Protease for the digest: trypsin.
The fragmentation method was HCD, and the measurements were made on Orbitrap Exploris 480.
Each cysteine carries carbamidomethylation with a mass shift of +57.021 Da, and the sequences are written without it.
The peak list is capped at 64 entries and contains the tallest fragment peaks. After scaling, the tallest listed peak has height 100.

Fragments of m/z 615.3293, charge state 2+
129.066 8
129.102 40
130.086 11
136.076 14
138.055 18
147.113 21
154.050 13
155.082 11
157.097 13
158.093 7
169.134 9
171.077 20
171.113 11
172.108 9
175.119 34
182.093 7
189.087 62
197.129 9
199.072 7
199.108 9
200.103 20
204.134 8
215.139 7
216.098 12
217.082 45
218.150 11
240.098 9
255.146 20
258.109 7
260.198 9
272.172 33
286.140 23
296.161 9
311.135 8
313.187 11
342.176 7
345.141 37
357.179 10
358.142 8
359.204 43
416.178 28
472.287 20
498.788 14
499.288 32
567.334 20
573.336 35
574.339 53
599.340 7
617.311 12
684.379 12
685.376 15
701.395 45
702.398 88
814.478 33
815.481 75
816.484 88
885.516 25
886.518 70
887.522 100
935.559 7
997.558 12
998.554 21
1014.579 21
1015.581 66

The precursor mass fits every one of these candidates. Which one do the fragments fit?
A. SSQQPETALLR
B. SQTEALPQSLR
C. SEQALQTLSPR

Candidate C: SEQALQTLSPR.

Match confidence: 0.99
Ion assignments:
189.087 → a2+
701.395 → y6+
217.082 → b2+
359.204 → y3+
345.141 → b3+
573.336 → y5+
175.119 → y1+
272.172 → y2+
814.478 → y7+
416.178 → b4+
885.516 → y8+
255.146 → y2-NH3+
472.287 → y4+
313.187 → int QAL
199.072 → b2-H2O+
158.093 → y1-NH3+
342.176 → y3-NH3+